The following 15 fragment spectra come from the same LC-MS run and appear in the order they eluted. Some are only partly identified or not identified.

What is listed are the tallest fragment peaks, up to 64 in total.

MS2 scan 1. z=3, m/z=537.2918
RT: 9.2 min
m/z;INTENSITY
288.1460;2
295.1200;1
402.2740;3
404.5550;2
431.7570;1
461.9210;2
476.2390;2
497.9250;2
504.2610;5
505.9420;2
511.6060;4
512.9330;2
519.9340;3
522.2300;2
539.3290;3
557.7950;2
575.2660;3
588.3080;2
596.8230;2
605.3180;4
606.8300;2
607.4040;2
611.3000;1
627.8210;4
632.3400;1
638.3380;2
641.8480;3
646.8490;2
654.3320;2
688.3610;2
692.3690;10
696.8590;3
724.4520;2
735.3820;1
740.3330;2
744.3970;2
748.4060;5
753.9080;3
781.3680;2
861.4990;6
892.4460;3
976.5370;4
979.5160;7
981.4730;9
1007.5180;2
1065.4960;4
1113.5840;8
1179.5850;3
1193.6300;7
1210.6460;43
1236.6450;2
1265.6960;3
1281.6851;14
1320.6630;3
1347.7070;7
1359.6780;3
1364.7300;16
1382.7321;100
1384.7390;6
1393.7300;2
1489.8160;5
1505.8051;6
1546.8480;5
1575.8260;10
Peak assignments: 402.27 is y_4+; 539.33 is y_5+ +H; 724.45 is y_6+ +K(cam); 861.50 is y_7+ +H; 976.54 is y_8+ +D; 1113.58 is y_9+ +H; 1210.65 is y_10+ +P; 1281.69 is y_11+ +A; 1382.73 is y_12+ +T; 748.41 is y_13++ +I; 654.33 is b_11++; 1193.63 is y_10-NH3+; 596.82 is y_10-H2O++; 632.34 is y_11-H2O++; 1364.73 is y_12-H2O+; 575.27 is int. HDHK(cam)
Top hit: NITAPHDHK(cam)HVVGK
Probability correct: 65%
Runners-up: NITAPHDH(cam)KHVVGK, 5%

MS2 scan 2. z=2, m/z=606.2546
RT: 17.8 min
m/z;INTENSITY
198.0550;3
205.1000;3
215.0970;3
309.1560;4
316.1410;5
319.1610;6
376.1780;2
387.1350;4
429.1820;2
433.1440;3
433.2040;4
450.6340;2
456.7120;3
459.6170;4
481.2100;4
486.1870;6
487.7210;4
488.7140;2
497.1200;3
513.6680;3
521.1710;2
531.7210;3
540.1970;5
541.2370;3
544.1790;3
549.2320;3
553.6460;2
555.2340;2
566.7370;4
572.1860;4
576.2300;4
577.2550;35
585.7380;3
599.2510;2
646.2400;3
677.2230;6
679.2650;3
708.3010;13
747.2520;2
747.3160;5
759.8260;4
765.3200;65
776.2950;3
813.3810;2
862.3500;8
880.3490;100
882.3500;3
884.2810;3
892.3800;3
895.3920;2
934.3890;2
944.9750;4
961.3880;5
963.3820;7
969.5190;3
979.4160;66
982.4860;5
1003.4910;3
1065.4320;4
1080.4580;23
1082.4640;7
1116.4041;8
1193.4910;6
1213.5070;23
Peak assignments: 319.16 is y_3+ +N(deam)GK; 433.20 is y_4+ +N; 577.26 is y_6+ +SG; 708.30 is y_7+ +M; 765.32 is y_8+ +G; 880.35 is y_9+ +D; 979.42 is y_10+ +V; 1080.46 is y_11+ +T; 747.32 is y_8-H2O+; 481.21 is y_10-H2O++; 429.18 is b_4-H2O+; 205.10 is a_2+
Top hit: MTVDGMSGNN(deam)GK
Probability correct: 95%
Runners-up: none close

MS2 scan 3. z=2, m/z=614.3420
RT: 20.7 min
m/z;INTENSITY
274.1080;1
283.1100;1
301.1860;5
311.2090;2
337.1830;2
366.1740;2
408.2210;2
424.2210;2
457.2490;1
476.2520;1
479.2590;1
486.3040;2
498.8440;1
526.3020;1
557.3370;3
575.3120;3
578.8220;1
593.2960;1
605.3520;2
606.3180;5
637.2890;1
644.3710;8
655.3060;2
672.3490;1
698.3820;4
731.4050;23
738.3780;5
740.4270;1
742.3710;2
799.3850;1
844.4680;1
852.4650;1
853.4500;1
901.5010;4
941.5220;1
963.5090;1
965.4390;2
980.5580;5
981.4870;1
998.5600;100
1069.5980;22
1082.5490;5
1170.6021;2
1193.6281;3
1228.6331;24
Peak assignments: 301.19 is y_3+ +PGK; 486.30 is y_5+ +GK; 557.34 is y_6+ +A; 644.37 is y_7+ +S; 731.41 is y_8+ +S; 901.50 is y_10+ +GL; 998.56 is y_11+ +P; 1069.60 is y_12+ +A; 578.82 is y_13++ +S; 742.37 is b_9+; 799.39 is b_10+ +G; 980.56 is y_11-H2O+; 526.30 is y_12-H2O++; 366.17 is b_5-H2O+; 479.26 is b_6-H2O+
Top hit: ASAPGLSSAGKPGK
Probability correct: 99%
Runners-up: none close

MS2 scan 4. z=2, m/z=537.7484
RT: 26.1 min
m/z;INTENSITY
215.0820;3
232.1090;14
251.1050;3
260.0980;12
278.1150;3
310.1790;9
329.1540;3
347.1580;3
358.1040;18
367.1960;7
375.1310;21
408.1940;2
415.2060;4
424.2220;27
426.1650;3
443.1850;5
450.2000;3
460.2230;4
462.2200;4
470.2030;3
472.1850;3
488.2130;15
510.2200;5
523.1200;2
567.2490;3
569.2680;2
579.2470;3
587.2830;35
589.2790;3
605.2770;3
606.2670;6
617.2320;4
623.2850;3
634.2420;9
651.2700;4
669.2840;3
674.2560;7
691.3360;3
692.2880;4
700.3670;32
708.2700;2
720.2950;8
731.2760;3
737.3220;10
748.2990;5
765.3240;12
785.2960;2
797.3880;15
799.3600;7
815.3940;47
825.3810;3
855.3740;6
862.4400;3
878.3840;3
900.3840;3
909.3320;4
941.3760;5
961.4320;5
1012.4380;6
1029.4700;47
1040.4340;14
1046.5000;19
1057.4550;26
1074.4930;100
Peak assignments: 310.18 is y_2+ +YK; 367.20 is y_3+ +G; 424.22 is y_4+ +G; 587.28 is y_5+ +Y; 700.37 is y_6+ +L; 797.39 is y_7+ +D(-h2o); 278.12 is b_2+ +NY; 375.13 is b_3+ +D(-h2o); 488.21 is b_4+ +L; 651.27 is b_5+ +Y; 765.32 is b_7+ +GG; 260.10 is b_2-H2O+; 358.10 is b_3-NH3+; 470.20 is b_4-H2O+; 634.24 is b_5-NH3+; 748.30 is b_7-NH3+; 460.22 is a_4+; 623.29 is a_5+; 1074.49 is precursor+
Top hit: NYD(-h2o)LYGGYK
Probability correct: 45%
Runners-up: none close

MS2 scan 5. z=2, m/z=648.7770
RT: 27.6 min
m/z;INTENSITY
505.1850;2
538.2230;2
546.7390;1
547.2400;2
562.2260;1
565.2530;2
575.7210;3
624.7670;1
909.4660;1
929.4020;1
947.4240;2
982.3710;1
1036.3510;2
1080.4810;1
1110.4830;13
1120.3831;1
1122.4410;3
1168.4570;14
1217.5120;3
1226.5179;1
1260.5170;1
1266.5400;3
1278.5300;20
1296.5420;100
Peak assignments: 947.42 is y_8+; 1110.48 is y_9+ +Y; 929.40 is y_8-H2O+; 546.74 is y_9-H2O++; 547.24 is y_9-NH3++; 1296.54 is precursor+
Top hit: ADYSDYNAVIK with a calcium ion in place of two protons (+37.947 Da) (unlocalised)
Probability correct: 40%
Runners-up: none close

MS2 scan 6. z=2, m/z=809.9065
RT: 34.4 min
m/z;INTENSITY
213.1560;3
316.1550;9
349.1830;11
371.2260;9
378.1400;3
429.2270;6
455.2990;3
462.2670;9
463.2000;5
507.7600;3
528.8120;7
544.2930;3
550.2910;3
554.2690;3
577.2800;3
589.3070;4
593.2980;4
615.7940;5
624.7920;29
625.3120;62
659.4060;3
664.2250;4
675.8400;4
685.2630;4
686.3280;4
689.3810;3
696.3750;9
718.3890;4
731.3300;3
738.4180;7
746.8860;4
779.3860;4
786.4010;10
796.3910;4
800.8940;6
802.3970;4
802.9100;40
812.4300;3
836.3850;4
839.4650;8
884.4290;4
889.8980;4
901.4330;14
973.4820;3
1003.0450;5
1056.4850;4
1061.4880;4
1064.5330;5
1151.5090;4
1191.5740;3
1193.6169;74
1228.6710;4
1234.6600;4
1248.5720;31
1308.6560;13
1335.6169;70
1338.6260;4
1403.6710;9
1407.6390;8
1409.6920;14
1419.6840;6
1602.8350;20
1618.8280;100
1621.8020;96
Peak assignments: 786.40 is y_6+; 901.43 is y_7+ +D; 1151.51 is y_9+ +SY; 1248.57 is y_10+ +P; 624.79 is y_10++; 1335.62 is y_11+ +S; 213.16 is b_2+ +LV; 371.23 is b_4+ +AS; 718.39 is b_7+ +PSY; 615.79 is y_10-H2O++; 800.89 is precursor-H2O++
Top hit: LVASPSYDEAYLYK
Probability correct: 45%
Runners-up: none close

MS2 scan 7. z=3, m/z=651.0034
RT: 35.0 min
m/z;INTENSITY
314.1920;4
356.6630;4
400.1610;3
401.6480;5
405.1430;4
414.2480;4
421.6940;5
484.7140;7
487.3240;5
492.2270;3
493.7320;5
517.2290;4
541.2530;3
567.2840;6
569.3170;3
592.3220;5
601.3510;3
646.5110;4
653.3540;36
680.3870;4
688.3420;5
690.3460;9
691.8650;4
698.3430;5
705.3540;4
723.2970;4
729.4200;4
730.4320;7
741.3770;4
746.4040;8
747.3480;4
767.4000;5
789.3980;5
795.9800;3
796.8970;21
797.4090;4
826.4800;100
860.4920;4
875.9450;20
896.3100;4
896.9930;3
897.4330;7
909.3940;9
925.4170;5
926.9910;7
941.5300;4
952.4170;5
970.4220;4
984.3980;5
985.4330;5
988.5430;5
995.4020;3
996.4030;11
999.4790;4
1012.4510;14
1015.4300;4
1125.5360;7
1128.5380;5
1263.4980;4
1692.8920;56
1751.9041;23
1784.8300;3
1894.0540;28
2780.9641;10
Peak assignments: 487.32 is y_4+; 729.42 is y_7+ +GAN; 826.48 is y_8+ +P; 875.95 is y_18++; 925.42 is b_10+; 1012.45 is b_11+ +S; 1125.54 is b_12+ +L; 567.28 is int. PGANVQ
Top hit: VTGTITDGTGSLPGANVQIK + a sodium ion in place of a proton (+21.982 Da) (site open)
Probability correct: 40%
Runners-up: none close

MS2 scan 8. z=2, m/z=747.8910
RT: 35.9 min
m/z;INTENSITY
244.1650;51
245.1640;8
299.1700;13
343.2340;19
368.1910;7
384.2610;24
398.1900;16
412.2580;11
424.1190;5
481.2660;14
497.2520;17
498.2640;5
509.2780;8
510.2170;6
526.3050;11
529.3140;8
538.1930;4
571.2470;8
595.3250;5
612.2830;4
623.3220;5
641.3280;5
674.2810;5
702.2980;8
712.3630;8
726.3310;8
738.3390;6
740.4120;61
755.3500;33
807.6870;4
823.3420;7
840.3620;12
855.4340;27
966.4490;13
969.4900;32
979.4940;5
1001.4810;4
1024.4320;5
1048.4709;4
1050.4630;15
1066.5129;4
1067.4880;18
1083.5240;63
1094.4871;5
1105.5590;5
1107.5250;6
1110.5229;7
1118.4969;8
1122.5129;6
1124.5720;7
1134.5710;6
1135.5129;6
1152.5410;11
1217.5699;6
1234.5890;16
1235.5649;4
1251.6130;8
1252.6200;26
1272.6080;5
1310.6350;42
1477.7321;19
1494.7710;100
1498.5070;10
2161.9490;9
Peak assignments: 244.17 is y_2+ +PK; 343.23 is y_3+ +V; 529.31 is y_4+ +W; 740.41 is y_6+ +PN; 855.43 is y_7+ +D; 969.49 is y_8+ +N; 1083.52 is y_9+ +N; 1310.64 is y_12+ +GGL; 712.36 is y_13++ +L; 299.17 is b_4+; 412.26 is b_5+ +L; 526.31 is b_6+ +N; 966.45 is b_10+; 1152.54 is b_11+ +W; 1251.61 is b_12+ +V; 1066.51 is y_9-NH3+; 509.28 is b_6-NH3+; 623.32 is b_7-NH3+; 738.34 is b_8-NH3+; 1135.51 is b_11-NH3+; 1234.59 is b_12-NH3+; 384.26 is a_5+; 1494.77 is precursor+; 497.25 is int. PNWV
Top hit: ALGGLNNDPNWVPK
Probability correct: 99%
Runners-up: none close

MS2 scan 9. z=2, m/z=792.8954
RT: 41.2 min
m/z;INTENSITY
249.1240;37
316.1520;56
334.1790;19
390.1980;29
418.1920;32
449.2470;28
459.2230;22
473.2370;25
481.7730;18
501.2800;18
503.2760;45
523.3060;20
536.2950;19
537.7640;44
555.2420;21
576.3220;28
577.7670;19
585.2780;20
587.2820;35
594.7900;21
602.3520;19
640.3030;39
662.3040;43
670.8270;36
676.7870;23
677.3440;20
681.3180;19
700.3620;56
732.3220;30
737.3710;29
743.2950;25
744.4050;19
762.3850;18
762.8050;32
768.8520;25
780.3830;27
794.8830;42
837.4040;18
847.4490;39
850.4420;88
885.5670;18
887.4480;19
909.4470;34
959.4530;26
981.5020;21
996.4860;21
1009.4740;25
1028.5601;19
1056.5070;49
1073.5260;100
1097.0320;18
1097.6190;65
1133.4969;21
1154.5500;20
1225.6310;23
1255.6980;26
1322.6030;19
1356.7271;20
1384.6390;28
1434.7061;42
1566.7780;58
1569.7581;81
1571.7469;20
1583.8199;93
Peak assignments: 390.20 is y_3+ +ENK; 681.32 is y_5+ +YQ; 909.45 is y_7+ +LN(deam); 1056.51 is y_8+ +F; 1384.64 is y_11+ +DVN; 316.15 is b_3+ +SLD
Top hit: SLDVNFLN(deam)YQENK
Probability correct: 35%
Runners-up: none close

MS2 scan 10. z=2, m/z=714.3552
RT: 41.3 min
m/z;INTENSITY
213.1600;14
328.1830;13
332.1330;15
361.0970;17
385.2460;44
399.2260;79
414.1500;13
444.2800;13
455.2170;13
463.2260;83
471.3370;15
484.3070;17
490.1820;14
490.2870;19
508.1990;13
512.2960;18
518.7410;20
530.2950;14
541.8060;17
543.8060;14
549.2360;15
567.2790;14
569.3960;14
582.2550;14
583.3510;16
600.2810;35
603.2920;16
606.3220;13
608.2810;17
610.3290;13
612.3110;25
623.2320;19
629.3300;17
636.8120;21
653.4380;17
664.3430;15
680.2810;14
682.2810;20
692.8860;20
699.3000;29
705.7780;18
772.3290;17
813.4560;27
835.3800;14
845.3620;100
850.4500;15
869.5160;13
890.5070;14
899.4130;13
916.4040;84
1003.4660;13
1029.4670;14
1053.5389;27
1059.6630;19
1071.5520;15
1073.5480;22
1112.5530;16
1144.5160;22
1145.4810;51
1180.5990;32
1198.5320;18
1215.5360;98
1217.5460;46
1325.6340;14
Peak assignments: 463.23 is y_4+; 600.28 is y_5+ +H; 845.36 is y_7+ +MN; 916.40 is y_8+ +A; 1029.47 is y_9+ +L; 1144.52 is y_10+ +D; 1215.54 is y_11+ +A; 608.28 is y_11++; 213.16 is b_2+ +VL; 399.23 is b_4+ +AD; 583.35 is b_6+ +LA; 1198.53 is y_11-NH3+
Top hit: VLADLAMNHPEAF
Probability correct: 99%
Runners-up: none close

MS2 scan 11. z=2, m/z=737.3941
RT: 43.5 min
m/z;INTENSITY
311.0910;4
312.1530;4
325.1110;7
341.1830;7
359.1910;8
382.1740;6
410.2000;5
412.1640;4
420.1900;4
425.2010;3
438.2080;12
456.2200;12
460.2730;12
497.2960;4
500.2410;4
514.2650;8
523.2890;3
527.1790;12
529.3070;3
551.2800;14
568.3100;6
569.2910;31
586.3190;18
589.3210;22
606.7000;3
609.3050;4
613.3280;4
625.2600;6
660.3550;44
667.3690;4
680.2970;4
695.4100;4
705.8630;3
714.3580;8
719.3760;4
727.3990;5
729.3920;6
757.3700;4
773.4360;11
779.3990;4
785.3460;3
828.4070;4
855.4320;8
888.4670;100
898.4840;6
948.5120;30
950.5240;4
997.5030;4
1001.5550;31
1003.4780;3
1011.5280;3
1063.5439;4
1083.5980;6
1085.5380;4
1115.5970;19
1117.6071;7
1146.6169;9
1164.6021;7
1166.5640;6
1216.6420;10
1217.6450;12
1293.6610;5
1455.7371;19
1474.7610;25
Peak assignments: 460.27 is y_4+; 589.32 is y_5+ +E; 660.36 is y_6+ +A; 773.44 is y_7+ +I; 888.47 is y_8+ +D; 1001.56 is y_9+ +I; 1115.60 is y_10+ +N; 1216.64 is y_11+ +T; 359.19 is b_4+; 586.32 is b_6+ +NI; 1085.54 is b_11+; 341.18 is b_4-H2O+; 568.31 is b_6-H2O+; 569.29 is b_6-NH3+; 997.50 is b_10-NH3+; 1217.65 is y_11+ 13C
Top hit: GSITNIDIAEALEK
Probability correct: 99%
Runners-up: none close

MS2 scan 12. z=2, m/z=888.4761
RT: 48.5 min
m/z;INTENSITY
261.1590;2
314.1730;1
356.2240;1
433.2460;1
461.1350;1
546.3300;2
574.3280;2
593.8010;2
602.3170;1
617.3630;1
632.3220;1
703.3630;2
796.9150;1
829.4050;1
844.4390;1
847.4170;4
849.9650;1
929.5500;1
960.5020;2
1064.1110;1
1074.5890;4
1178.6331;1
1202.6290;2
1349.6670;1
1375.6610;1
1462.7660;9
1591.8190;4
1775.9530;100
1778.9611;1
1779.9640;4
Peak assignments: 847.42 is y_8+; 960.50 is y_9+ +I; 1202.63 is y_11+ +EL; 1462.77 is y_13+ +LF; 1591.82 is y_14+ +E; 314.17 is b_3+ +ALE; 574.33 is b_5+ +LF; 703.36 is b_6+ +E; 929.55 is b_8+ +LI; 829.41 is y_8-H2O+; 844.44 is y_15-NH3++; 546.33 is a_5+; 1775.95 is precursor+
Top hit: ALELFELIDEKEAAGK
Probability correct: 40%
Runners-up: none close

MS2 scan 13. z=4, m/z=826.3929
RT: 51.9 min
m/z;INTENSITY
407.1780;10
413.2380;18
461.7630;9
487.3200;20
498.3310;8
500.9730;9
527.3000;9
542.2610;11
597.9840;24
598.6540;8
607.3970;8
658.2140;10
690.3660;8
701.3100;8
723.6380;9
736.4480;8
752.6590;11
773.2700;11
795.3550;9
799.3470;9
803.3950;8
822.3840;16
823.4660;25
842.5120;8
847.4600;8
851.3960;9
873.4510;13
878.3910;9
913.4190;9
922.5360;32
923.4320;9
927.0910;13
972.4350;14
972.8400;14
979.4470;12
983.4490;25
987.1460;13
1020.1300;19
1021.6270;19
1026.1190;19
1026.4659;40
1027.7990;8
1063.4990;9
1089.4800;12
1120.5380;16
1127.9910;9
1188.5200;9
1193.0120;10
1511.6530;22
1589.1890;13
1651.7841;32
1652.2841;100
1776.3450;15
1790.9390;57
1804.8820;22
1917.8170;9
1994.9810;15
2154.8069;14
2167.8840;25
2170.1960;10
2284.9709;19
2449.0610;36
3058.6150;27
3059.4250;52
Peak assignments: 607.40 is y_5+; 736.45 is y_6+ +E; 823.47 is y_7+ +S; 922.54 is y_8+ +V; 461.76 is y_8++; 1790.94 is y_16+; 1089.48 is y_19++ +M(ox)SD(ca); 2449.06 is y_22+ +GVD; 413.24 is b_4+; 3059.43 is b_28+; 1651.78 is precursor++; 1652.28 is precursor++ 13C
Top hit: LIEGINTLGVDM(ox)SDPNSQDDIVVSELHIPK with a calcium ion in place of two protons (+37.947 Da); the site is not settled
Probability correct: 40%
Runners-up: none close

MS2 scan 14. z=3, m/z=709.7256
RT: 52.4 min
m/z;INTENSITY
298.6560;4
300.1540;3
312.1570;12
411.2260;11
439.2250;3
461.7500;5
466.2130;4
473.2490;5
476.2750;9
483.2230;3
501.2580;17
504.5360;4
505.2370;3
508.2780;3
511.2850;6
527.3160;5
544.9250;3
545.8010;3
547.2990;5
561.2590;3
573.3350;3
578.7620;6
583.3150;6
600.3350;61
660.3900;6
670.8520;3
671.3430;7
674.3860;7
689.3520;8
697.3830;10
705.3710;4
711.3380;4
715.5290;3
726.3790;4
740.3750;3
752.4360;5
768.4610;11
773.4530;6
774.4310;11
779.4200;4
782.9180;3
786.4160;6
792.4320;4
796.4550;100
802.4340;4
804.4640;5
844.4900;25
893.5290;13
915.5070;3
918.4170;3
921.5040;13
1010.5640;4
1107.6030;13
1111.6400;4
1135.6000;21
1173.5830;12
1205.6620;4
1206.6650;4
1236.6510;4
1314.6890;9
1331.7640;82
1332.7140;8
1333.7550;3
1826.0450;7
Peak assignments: 476.28 is y_4+; 547.30 is y_5+ +A; 660.39 is y_6+ +I; 774.43 is y_7+ +N; 921.50 is y_8+ +F; 1135.60 is y_10+ +DV; 501.26 is b_4+; 600.34 is b_5+ +V; 697.38 is b_6+ +P; 796.46 is b_7+ +V; 1107.60 is b_10+ +PVD; 1206.67 is b_11+ +V; 1314.69 is y_12-NH3+; 583.32 is b_5-NH3+; 779.42 is b_7-NH3+; 545.80 is b_10-NH3++; 768.46 is a_7+; 300.15 is int. IAD; 312.16 is int. DVP; 411.23 is int. DVPV; 508.28 is int. PVPVD
Top hit: (cam)-VKTDVPVPVDVFNIADITK
Probability correct: 35%
Runners-up: VK(cam)TDVPVPVDVFNIADITK, 35%

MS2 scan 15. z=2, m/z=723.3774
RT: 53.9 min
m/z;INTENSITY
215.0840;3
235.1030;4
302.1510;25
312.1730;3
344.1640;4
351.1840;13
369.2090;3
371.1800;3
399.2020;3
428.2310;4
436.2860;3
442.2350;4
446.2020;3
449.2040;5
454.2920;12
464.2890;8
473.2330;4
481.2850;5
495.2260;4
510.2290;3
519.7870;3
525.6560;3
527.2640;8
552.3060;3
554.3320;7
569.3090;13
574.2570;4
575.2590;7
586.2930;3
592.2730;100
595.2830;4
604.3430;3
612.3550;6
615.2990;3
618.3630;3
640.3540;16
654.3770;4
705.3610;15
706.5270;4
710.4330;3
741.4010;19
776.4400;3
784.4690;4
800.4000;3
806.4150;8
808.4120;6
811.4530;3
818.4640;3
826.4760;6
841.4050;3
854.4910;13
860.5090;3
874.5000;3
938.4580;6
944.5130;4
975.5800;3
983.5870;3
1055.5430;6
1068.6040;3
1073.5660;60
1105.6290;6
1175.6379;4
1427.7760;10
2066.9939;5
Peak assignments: 495.23 is y_5+; 592.27 is y_6+ +P; 705.36 is y_7+ +L; 806.42 is y_8+ +T; 1073.57 is y_11+ +PGI; 302.15 is b_3+ +GML; 527.26 is b_6+ +APG; 640.35 is b_7+ +I; 741.40 is b_8+ +T; 854.49 is b_9+ +L; 574.26 is y_6-H2O+; 575.26 is y_6-NH3+; 1055.54 is y_11-H2O+; 612.36 is a_7+
Top hit: GMLAPGITLPGSFGQ
Probability correct: 99%
Runners-up: none close

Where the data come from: Sample from Flavobacterium johnsoniae. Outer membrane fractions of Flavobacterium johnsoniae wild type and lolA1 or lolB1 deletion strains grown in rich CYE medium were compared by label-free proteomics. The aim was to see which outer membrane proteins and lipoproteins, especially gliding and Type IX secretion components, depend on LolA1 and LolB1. Cleaved with trypsin. Run on timsTOF Pro.